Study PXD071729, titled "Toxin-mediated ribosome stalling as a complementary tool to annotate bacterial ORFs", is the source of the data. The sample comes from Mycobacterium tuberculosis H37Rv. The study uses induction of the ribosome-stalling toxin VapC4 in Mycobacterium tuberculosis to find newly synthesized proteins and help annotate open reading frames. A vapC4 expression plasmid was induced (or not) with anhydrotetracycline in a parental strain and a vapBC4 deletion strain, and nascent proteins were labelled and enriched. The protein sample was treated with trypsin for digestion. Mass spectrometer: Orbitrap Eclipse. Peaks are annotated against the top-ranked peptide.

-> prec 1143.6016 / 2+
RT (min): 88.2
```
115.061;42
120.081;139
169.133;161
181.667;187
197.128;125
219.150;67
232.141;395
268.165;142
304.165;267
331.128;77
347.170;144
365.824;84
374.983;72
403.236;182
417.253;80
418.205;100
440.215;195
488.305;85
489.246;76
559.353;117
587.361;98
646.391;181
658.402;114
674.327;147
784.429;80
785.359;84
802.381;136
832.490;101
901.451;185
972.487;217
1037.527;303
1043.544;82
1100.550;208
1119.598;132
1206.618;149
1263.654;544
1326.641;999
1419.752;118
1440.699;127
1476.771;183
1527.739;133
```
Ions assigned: 559.353 is y(5)+, 646.391 is y(6)+, 832.490 is y(8)+, 1119.598 is y(11)+, 1206.618 is y(12)+, 1263.654 is y(13)+, 1419.752 is y(15)+, 1476.771 is y(16)+, 1037.527 is y(23)++, 268.165 is int(PVA), 331.128 is int(AGDS), 440.215 is int(PVAGD)
Sequence: LVPVAGDSAGGVGSDTASVSLTGIR
Confidence: 0.90
Mods: none; Monoisotopic mass: 2285.1863 Da; Matched intensity: 32%; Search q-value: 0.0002; Organism: Mycobacterium tuberculosis; Stretches of unproven order: L1-V2, P3-A9, G11-V12, D15-A17, S18-V19, L21-R25